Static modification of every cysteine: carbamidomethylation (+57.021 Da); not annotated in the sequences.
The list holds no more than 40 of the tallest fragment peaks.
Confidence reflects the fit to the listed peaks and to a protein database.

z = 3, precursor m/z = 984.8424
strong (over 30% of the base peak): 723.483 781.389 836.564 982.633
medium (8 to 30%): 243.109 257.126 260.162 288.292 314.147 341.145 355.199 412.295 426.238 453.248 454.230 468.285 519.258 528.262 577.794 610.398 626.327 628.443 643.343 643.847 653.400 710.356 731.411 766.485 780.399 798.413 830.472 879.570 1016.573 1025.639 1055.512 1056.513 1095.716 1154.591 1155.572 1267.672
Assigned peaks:
ion	m/z
y8	731.411
y9	830.472
y11	1016.573
Best hit: TVGVTN(deam)GGVGTSLSGAYSDLVSVVGTLAGQGK (tentative, 60%)
Neutral mass: 2951.505 Da

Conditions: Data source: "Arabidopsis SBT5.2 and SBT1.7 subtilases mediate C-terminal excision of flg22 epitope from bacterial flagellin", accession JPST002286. Apoplastic fluid or o-chlorophenol-extracted culture medium proteins (or gel pieces) reduced with TCEP, alkylated, Lys-C/trypsin digested, C18 desalted; flagellin digests extracted without trypsin. Nano-LC C18, Q Exactive DDA, HCD top10. Sample details: organism: Arabidopsis thaliana; strain: Columbia; material: submerged culture medium; genotype: wild type; medium: B5 liquid medium with 1% sucrose; extract: Lys-C/trypsin digest. For digestion, trypsin was used. Fragment spectra were generated by HCD and measured on Q Exactive.